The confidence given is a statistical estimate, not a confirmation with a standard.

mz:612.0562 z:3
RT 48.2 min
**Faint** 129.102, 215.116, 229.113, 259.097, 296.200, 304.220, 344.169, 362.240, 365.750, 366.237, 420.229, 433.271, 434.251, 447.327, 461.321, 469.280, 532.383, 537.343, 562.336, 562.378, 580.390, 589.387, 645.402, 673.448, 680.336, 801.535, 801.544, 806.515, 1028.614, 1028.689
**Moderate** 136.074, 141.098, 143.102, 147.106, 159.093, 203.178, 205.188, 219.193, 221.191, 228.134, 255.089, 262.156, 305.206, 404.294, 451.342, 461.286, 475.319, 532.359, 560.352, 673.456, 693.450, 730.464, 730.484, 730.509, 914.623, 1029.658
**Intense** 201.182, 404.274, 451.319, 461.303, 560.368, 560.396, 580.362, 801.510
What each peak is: y1 +K[iTRAQ8plex] (451.319) | y2 +E (580.362) | y3 +I (693.450) | y4 +L (806.515) | b1 +[iTRAQ8plex]-V (404.274) | b2 +G (461.303) | b3 +V (560.368) | b4 +I (673.456) | b5 +G (730.484) | b6 +A (801.510) | a3 (532.383)
Leading candidate: [iTRAQ8plex]-VGVIGALNLIEK[iTRAQ8plex]
ID confidence: confident
PTMs: an iTRAQ 8-plex tag on the N-terminus and an iTRAQ 8-plex tag on K12 | Theoretical neutral mass: 1833.1549 Da | Precursor mass error: -4.4 ppm | Intensity explained: 37% | Backbone bonds with an ion: 10 of 11 | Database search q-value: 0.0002 | Order taken from the database: L7-N8

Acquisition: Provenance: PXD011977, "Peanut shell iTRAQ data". Source species: Arachis hypogaea. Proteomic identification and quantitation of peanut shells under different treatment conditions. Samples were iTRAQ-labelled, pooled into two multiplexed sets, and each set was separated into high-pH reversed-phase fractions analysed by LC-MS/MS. Sample details: run type: fraction series; material: shell; extract: high-pH reversed-phase peptide fraction; itraq channels: mixed treatment conditions. The protein sample was treated with trypsin for digestion. MS used: TripleTOF 5600.